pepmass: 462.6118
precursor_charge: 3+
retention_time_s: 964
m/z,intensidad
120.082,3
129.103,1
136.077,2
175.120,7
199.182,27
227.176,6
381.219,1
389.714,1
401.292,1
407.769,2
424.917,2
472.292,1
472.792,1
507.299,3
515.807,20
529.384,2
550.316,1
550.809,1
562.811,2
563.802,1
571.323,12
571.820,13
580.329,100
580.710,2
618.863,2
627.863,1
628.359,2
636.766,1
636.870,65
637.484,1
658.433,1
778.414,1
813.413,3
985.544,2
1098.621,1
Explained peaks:
y1 +R	175.120
y3 +LL	401.292
y4 +K	529.384
y5 +E	658.433
y6(2+) +R	407.769
y7(2+) +E	472.292
y8(2+) +S	515.807
y9(2+) +E	580.329
y10(2+) +L	636.870
y10(3+)	424.917
b2 +LL	227.176
b8	985.544
b9 +L	1098.621
y8-17(2+)	507.299
y9-18(2+)	571.323
y9-17(2+)	571.820
y10-18(2+)	627.863
y10-17(2+)	628.359
a2	199.182
y7(2+) iso1	472.792
Matches:
#1 LLESEREKLLR (prob. 99%)
Chemical formula: C60H108N18O19
Theoretical neutral mass: 1384.8038 Da
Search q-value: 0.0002
Protein match: Chaperone protein ClpB (clpB, A0A4P6HKD8)
Observed mass: 1384.814 Da
Residues the ladder does not order: none

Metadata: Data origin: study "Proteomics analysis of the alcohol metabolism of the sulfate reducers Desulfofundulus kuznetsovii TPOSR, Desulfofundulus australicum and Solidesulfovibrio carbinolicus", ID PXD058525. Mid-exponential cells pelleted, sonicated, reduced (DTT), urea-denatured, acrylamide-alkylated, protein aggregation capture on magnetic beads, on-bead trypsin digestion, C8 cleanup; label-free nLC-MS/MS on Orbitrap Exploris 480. Experimental condition: material: cells; genotype: wild type; treatment: electron donor: ethanol; dose: 20 mM; medium: sulfate basal medium with cobalt and vitamin B12; time: mid-exponential phase. Enzyme: trypsin. Instrument: Orbitrap Exploris 480, HCD.